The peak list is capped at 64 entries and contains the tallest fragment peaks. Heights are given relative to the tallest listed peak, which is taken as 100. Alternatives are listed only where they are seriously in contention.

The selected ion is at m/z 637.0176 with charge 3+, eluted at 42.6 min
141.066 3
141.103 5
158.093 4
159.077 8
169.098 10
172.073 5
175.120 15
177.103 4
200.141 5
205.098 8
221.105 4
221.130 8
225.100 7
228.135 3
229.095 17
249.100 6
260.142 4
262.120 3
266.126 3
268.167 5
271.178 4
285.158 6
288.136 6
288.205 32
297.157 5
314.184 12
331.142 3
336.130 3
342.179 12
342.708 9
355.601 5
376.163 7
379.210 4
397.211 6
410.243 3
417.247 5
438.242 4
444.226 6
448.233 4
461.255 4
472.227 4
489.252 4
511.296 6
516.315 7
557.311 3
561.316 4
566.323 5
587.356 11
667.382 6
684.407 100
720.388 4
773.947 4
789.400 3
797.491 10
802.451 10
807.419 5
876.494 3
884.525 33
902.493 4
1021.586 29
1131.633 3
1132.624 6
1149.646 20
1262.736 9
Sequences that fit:
1. GTFGGNIIQHSIPAVELR, probability 99%
Modified residues: none
Molecular formula: C85H137N25O25
Calculated monoisotopic mass: 1908.0217 Da
Mass error: +4.8 ppm
Explained intensity: 81%
Bonds covered: 14 of 17
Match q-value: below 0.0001
Source protein: Transcription initiation factor TFIID subunit 1 (TAF1, P21675)
Location: 603-620
Measured neutral mass: 1908.031 Da
Order not fixed by the main ion series: G1-T2, G5-I7
Peak labels:
ion	m/z
y1	175.120
y2	288.205
y3	417.247
y4	516.315
y5	587.356
y6	684.407
y6++	342.708
y7	797.491
y8	884.525
y9	1021.586
y9++	511.296
y10	1149.646
y11	1262.736
y14++	773.947
y15++	802.451
b2	159.077
y1-NH3	158.093
y2-NH3	271.178
y6-NH3	667.382
y10-H2O	1131.633
y10-NH3	1132.624
y10-H2O++	566.323
b2-H2O	141.066
b3-H2O	288.136
int(PA-CO)	141.103
int(PA)	169.098
int(GN)	172.073
int(FG-CO)	177.103
int(NI-CO)	200.141
int(FG)	205.098
int(HS)	225.100
int(NI)	228.135
int(GGN)	229.095
int(FGG)	262.120
int(QH)	266.126
int(PAV)	268.167
int(GNI)	285.158
int(GGNI)	342.179
int(FGGN)	376.163
int(IQH)	379.210
int(PAVE)	397.211

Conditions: This one is from Homo sapiens. Sample conditions: strain: Flp-In T-REx HEK293; material: cell lysate; genotype: stable expression of EGFP-CALCOCO1; treatment: bait: EGFP-CALCOCO1; extract: GFP immunoprecipitate. Enzyme used for proteolysis: trypsin. Setup: Q Exactive, HCD.